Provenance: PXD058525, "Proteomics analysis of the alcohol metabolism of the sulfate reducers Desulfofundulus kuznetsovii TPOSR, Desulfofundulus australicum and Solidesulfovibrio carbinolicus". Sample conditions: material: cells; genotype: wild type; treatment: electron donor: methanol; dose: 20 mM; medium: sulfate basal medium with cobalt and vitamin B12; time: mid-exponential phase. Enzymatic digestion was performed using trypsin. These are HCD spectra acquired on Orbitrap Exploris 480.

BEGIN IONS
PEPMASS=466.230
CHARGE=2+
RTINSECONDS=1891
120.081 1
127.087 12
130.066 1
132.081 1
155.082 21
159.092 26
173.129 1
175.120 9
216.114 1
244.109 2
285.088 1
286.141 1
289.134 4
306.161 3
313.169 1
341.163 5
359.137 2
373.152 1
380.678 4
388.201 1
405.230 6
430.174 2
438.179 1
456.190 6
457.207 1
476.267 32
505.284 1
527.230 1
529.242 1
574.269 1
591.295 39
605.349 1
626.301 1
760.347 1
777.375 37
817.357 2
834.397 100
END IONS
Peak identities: 175.120 [y1], 306.161 [y2], 405.230 [y3], 476.267 [y4], 591.295 [y5], 777.375 [y6], 834.397 [y7], 155.082 [b2], 341.163 [b3], 456.190 [b4], 527.230 [b5], 626.301 [b6], 289.134 [y2-NH3], 388.201 [y3-NH3], 574.269 [y5-NH3], 760.347 [y6-NH3], 380.678 [y6-NH3++], 438.179 [b4-H2O], 127.087 [a2], 313.169 [a3], 216.114 [int(GW-CO)], 244.109 [int(GW)], 286.141 [int(DAV)], 359.137 [int(GWD)], 373.152 [int(WDA)], 430.174 [int(GWDA)], 159.092 [W immonium]
Leading candidate: PGWDAVMR
Confidence in the match: almost certain
Modified residues: none | Chemical formula: C41H62N12O11S | Monoisotopic mass: 930.4382 Da | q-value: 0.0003 | Protein: Ferritin (C3Y92_07775, A0A4V0YQQ6) | Termini: one end was not made by the enzyme | Order not shown by the fragments: none